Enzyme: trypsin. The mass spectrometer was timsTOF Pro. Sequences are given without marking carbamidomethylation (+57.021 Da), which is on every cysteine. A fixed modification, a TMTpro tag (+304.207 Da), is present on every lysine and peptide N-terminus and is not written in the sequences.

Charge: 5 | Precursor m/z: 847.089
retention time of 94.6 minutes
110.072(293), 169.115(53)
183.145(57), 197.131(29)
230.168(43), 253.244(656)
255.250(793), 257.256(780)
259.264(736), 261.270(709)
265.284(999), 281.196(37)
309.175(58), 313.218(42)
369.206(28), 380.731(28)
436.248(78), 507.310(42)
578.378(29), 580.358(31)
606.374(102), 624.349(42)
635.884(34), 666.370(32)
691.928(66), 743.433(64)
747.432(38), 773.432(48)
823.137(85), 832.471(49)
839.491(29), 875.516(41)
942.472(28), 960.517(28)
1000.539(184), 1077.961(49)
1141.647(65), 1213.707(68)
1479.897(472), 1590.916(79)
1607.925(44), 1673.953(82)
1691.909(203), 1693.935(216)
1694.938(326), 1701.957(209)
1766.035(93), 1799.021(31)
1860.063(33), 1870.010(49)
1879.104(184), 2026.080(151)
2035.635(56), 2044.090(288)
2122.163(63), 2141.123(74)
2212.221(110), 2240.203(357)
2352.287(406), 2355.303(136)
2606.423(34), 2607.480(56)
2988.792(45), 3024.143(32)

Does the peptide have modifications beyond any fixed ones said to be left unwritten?
None.

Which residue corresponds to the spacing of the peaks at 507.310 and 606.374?
The spacing of 99.064 matches valine (V), whose residue mass is 99.068.

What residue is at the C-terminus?
Lysine (K)

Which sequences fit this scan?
{"TTVHQEPDGKPASSPVILASQPIQKEEK": "almost certain, 99%"}

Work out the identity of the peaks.
  110.072 imm. H
  436.248 b5(2+)
  507.310 b2
  578.378 a3
  580.358 y2
  606.374 b3
  691.928 y6(2+)
  743.433 b4
  839.491 y9-17(2+)
  1000.539 b6
  1077.961 y22(3+)
  1479.897 y7
  1590.916 y8-17
  1607.925 y22-17(2+)
  1701.957 b10
  1766.035 y10
  1799.021 b11
  1870.010 b12
  1879.104 y11
  2026.080 b14-18
  2044.090 b14
  2141.123 b15
  2212.221 a16
  2240.203 b16
  2606.423 b20-18

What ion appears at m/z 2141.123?
Identity of m/z 2141.123: b15 - the first 15 residues (TTVHQEPDGKPASSP), charge 1+.

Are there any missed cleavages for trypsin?
Yes: after K25 (1 in all).

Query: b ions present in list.
b2, b3, b4, b5, b6, b10, b11, b12, b14, b15 and b16.

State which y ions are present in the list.
y2, y6, y7, y10, y11 and y22.